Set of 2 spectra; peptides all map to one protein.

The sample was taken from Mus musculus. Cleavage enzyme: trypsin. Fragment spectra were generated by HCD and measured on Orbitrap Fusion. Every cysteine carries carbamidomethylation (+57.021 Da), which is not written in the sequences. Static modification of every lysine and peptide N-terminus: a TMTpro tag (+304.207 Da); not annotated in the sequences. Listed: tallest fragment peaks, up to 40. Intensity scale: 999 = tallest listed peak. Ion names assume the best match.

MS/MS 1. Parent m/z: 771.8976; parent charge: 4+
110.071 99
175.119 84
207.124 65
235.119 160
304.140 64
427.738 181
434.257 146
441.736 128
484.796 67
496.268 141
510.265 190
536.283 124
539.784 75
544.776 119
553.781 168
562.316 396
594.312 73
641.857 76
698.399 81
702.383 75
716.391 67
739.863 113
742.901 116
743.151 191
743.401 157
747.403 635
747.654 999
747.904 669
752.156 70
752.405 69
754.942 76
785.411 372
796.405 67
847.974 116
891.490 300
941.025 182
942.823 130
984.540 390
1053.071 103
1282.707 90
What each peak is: 175.119 [y1] | 536.283 [y4] | 484.796 [y5^2] | 1282.707 [y8] | 641.857 [y8^2] | 698.399 [y9^2] | 754.942 [y10^2] | 847.974 [y12^2] | 891.490 [y13^2] | 941.025 [y14^2] | 984.540 [y15^2] | 1053.071 [y16^2] | 702.383 [y16^3] | 434.257 [b1] | 562.316 [b2] | 716.391 [b4] | 785.411 [b5-98] | 510.265 [b7-98^2] | 553.781 [b8-98^2] | 739.863 [b12-98^2] | 796.405 [b13-98^2] | 747.403 [prec-98^4] | 207.124 [int. PH-28] | 235.119 [int. PH] | 110.071 [imm. H] | 747.654 [prec-98^4 isotope] | 747.904 [prec-98^4 2nd isotope]
Best match: EQPGS(ph)PHSVSGEILGQEKPTYR
ID confidence: firm, 99%

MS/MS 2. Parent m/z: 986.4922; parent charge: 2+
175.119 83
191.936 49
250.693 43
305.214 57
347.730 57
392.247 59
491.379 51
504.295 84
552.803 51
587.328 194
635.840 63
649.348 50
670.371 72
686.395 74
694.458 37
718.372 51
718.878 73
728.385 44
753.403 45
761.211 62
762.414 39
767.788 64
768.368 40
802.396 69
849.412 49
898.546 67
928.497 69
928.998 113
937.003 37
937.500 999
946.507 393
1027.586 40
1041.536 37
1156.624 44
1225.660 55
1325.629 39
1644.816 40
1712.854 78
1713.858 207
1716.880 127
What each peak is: 175.119 [y1] | 587.328 [y7] | 686.395 [y8] | 898.546 [y10] | 1027.586 [y11] | 1156.624 [y12] | 392.247 [b1] | 649.348 [b3] | 1225.660 [y13-98] | 718.372 [b4-98] | 937.500 [prec-98^2] | 305.214 [tag ion]
Best match: SQES(ph)EELVVAGGGGLR
ID confidence: firm, 99%

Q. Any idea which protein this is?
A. Protein piccolo (Pclo, Q9QYX7).